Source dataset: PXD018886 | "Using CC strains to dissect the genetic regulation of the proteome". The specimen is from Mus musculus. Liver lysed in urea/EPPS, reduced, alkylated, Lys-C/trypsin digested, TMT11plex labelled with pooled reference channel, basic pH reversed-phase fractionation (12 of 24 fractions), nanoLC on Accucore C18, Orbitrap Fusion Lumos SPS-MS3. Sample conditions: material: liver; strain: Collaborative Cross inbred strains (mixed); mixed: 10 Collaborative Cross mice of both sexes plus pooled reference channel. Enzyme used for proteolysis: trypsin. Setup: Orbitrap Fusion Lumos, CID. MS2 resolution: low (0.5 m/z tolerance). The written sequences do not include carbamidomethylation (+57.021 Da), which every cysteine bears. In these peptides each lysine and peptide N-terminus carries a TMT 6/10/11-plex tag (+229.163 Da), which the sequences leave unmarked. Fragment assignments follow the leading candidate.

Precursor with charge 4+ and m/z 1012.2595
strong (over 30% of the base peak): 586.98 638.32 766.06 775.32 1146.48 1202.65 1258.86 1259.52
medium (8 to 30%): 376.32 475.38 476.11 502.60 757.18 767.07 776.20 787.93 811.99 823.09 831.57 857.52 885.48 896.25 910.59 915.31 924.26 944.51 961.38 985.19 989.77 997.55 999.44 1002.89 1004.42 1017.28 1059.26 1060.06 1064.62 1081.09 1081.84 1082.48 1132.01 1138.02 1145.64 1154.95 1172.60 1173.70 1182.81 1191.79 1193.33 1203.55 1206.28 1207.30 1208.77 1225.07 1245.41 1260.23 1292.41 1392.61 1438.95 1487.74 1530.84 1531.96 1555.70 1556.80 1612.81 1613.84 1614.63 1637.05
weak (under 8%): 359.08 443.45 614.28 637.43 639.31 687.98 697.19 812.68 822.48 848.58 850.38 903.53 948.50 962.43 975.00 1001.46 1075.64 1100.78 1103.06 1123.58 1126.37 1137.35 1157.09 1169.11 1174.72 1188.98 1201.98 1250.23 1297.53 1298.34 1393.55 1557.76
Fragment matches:
376.32 y1 +K
475.38 y2 +V
638.32 y3 +Y
775.32 y4 +H
903.53 y5 +Q
1075.64 y7 +AT
1172.60 y8 +P
586.98 y8²⁺
637.43 y9²⁺ +T
1530.84 y11 +PC
766.06 y11²⁺
822.48 y12²⁺ +I
1100.78 y16²⁺
1169.11 y17²⁺ +H
614.28 b4
857.52 b6 +QD
1392.61 b10
1555.70 b11 +Y
1612.81 b12 +G
924.26 b14²⁺ +PH
1017.28 b15²⁺ +W
1081.09 b16²⁺ +Q
1145.64 b17²⁺ +E
1201.98 b18²⁺ +I
1258.86 b19²⁺ +I
1208.77 y18-H2O²⁺
1193.33 b18-H2O²⁺
885.48 y20³⁺ or y5-H2O
639.31 y3 iso1
776.20 y4 iso1
1393.55 b10 iso1
1531.96 y11 iso1
1556.80 b11 iso1
1613.84 b12 iso1
Call: AALEQDMAFWYGPHWQEIIPCTPATQHYVK
Confidence in the match: 99%
Lower-ranked matches: -
PTMs: only the fixed ones | Molecular formula: C182[13C]8H275N43[15N]2O49S2 | Error: +0.7 ppm | Intensity explained: 40% | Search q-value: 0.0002 | From protein: Heme oxygenase 1 (Hmox1, P14901) | Location: 87-116 | Protein's organism: Mus musculus | Measured neutral mass: 4045.009 Da